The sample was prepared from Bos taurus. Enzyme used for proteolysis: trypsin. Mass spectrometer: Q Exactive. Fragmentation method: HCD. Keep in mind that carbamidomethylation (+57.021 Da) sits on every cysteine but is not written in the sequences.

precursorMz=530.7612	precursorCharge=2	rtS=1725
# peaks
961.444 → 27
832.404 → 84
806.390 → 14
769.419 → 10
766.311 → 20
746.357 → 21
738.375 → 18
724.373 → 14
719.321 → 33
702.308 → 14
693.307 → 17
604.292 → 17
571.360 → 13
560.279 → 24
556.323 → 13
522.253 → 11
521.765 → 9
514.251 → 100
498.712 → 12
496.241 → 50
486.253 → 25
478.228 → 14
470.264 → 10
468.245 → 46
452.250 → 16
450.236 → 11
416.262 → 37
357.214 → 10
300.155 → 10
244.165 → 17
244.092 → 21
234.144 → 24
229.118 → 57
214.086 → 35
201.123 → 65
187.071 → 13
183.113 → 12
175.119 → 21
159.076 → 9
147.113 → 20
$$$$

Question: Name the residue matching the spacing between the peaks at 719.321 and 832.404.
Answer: Gap: 113.083 | Match: leucine or isoleucine (L/I) | Residue mass: 113.084

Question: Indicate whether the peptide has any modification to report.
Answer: No modification to report.

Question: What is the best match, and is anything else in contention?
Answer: VEIDNEVDK
Posterior probability: 0.99

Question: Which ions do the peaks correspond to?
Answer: 147.113: y1, 604.292: y5, 719.321: y6, 832.404: y7, 961.444: y8, 229.118: b2, 201.123: a2, 522.253: precursor-17(2+)

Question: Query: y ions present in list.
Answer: y1, y5, y6, y7 and y8.

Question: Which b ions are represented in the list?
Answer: b2.

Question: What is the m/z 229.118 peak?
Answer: The m/z 229.118 peak is b2, meaning the first 2 residues (VE), charge 1+.